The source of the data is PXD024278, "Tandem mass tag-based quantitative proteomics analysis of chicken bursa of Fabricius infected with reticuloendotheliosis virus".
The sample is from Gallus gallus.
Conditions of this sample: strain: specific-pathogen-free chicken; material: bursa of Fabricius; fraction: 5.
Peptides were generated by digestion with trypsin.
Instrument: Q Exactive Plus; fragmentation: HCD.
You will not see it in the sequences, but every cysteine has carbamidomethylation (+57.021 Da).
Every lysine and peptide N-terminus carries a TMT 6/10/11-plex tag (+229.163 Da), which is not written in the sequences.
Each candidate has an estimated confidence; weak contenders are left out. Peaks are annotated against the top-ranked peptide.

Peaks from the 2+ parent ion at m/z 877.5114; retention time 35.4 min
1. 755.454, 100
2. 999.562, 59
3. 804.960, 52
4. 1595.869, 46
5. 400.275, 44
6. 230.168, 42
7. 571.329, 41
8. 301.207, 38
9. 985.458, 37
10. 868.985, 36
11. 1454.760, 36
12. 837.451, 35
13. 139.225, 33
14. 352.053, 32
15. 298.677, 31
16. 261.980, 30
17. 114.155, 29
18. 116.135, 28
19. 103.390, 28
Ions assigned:
- y6, 755.454
- b9, 999.562
- b2, 400.275
- cleaved tag, 230.168
- y4, 571.329
- b1, 301.207
- precursor-NH3 2+, 868.985
Best candidate: AVGAGSLVDALPWLR (confidence 0.90)
Chemical formula: C78[13C]4H133N20[15N]O21
Precursor error: -0.4 ppm
Share of listed intensity explained: 46%
Backbone bonds with an ion: 4 of 14
Source protein: Cytochrome P450 family 1 subfamily B member 1 (CYP1B1, A0A8V0XXH7)
Location: 241-255
Neutral mass: 1753.008 Da